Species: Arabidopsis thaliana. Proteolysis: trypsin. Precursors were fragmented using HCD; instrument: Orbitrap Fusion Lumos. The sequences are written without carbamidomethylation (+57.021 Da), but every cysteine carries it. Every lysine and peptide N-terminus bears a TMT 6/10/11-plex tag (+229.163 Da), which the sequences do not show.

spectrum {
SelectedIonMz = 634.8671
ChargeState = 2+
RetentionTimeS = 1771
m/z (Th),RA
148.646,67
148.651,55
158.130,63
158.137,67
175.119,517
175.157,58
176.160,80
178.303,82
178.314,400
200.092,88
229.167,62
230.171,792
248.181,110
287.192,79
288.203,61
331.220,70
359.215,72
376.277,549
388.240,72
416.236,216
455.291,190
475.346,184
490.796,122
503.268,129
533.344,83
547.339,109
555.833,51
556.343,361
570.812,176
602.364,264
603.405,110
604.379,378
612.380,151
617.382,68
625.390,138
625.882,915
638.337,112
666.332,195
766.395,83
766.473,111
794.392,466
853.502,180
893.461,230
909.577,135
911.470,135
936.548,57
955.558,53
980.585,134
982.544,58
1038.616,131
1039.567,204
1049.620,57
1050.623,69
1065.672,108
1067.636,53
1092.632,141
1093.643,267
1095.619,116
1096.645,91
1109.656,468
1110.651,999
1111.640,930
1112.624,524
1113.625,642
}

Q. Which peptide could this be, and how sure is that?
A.
#1 GESYQVK (0.99)

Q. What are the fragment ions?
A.
230.17 tag ion
287.19 b1
376.28 y1
388.24 a2
416.24 b2
475.35 y2
503.27 b3
603.41 y3
638.34 a4
666.33 b4
766.40 a5
766.47 y4
794.39 b5
853.50 y5
893.46 b6
982.54 y6

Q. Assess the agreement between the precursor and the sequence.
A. The computed m/z is 634.8662; the error is therefore +1.5 ppm.

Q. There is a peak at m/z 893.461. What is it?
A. It is b6 at m/z 893.461: the first 6 residues (GESYQV), charge 1+.

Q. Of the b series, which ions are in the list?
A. b1, b2, b3, b4, b5 and b6.